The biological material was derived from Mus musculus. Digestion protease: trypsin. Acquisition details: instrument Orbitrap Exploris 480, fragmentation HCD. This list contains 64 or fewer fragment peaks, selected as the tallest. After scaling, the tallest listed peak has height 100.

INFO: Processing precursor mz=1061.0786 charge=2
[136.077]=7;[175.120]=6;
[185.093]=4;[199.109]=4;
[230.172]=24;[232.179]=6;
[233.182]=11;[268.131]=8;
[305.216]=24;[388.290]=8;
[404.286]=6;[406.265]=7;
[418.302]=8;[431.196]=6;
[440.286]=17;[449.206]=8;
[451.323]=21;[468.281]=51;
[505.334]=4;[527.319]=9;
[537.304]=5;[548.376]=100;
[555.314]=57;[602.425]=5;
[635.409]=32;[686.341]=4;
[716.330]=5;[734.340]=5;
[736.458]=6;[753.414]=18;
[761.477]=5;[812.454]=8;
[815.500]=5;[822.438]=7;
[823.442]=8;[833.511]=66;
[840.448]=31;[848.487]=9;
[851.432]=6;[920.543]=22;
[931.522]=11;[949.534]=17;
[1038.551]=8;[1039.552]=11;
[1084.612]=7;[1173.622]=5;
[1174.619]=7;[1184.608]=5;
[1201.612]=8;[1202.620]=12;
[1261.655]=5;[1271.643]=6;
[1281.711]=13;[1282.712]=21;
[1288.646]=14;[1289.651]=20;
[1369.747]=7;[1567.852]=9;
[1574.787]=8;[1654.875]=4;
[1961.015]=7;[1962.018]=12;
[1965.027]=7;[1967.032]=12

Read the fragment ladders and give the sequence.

The precursor ion (m/z 1061.0786, charge 2+) has a neutral mass of 2120.143 Da.

The y series goes from the C-terminus, and its starting value is water plus a proton (19.018):
y1 451.323: +432.305 = K(+304.21)
y2 548.376: +97.053 = P
y3 635.409: +87.033 = S
y4 736.458: +101.049 = T
y5 833.511: +97.053 = P
y6 920.543: +87.032 = S
y? 1281.711: +361.168 = an unassigned stretch
Last y ion to whole peptide (MH+): 839.44 = an unassigned stretch

b series, reading in from the N-terminus, initial value a proton (1.007):
b1 468.281: +467.274 = Y with the terminal +304.21
b2 555.314: +87.033 = S
b4 753.414: +198.100 = a gap that may be P + T (this step gives no order)
b5 840.448: +87.034 = S
b7 1038.551: +198.103 = a gap that may be P + T (this step gives no order)
b8 1201.612: +163.061 = Y
b9 1288.646: +87.034 = S

Result: [+304.2071]-YS<gap 198.100>S<gap 198.103>YSPTSPK[+304.2071], incomplete where a mass is shown.

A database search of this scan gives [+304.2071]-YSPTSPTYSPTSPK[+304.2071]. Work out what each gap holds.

198.100: PT, 198.100 by calculation
198.103: PT, 198.100 by calculation
The whole peptide comes to 2120.129 Da, against 2120.143 measured.

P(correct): 99%
Fragment matches:
  136.077 imm Y
  185.093 int(SP)
  199.109 int(PT)
  305.216 whole tag
  440.286 a1+
  449.206 int(SPTY)
  451.323 y1+
  468.281 b1+
  527.319 a2+
  537.304 b2-H2O+
  548.376 y2+
  555.314 b2+
  635.409 y3+
  736.458 y4+
  753.414 b4+
  812.454 a5+
  815.500 y5-H2O+
  822.438 b5-H2O+
  823.442 b5-H2O+ iso1
  833.511 y5+
  840.448 b5+
  920.543 y6+
  1038.551 b7+
  1173.622 a8+
  1201.612 b8+
  1281.711 y9+
  1288.646 b9+
  1289.651 b9+ iso1